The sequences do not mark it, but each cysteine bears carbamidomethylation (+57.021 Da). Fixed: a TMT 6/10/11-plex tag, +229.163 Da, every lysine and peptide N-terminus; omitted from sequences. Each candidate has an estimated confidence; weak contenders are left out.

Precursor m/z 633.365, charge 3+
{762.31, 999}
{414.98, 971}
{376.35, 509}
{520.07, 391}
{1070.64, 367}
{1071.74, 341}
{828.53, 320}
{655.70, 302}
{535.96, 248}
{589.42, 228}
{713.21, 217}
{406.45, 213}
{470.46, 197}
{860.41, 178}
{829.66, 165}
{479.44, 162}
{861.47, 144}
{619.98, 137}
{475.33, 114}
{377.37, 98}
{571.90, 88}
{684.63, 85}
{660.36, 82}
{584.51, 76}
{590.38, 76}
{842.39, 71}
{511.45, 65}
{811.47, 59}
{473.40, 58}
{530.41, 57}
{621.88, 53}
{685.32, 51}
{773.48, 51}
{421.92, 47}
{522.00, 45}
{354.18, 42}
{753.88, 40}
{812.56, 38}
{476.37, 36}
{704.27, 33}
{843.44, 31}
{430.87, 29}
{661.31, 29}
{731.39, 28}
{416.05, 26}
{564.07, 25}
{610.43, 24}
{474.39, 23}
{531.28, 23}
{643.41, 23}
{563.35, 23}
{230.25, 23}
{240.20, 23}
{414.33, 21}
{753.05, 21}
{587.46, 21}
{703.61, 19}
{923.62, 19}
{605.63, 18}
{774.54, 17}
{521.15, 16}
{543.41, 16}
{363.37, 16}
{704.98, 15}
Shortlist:
1. EVEWSPLPAANVK	99%
Bond coverage: 10 of 12
Protein: Narbonolide/10-deoxymethynolide synthase PikA1 (PAPYR_8948, A0ABQ8U9J5)
Location: 1753-1765
What each peak is:
y1	376.35
y2	475.33
y3	589.42
y4	660.36
y5	731.39
y6	828.53
y6++	414.98
y8++	520.07
y9++	563.35
b3	587.46
b4	773.48
b5	860.41
b6++	479.44
b7	1070.64
b7++	535.96
b8++	584.51
b9++	619.98
b10++	655.70
b12++	762.31
y4-NH3	643.41
y6-NH3	811.47
y6-NH3++	406.45
b5-H2O	842.39
b6-H2O++	470.46
b12-H2O++	753.05
y1 13C	377.37
y2 13C	476.37
y3 13C	590.38
y4 13C	661.31
b4 13C	774.54
y6-NH3 13C	812.56
y6 13C	829.66
b5-H2O 13C	843.44

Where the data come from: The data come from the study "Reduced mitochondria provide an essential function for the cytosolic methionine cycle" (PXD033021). The sample is from Paratrimastix pyriformis. The peptides come from proteins digested with trypsin. Instrument: Orbitrap Fusion, CID. Fragment tolerance: 0.5 m/z.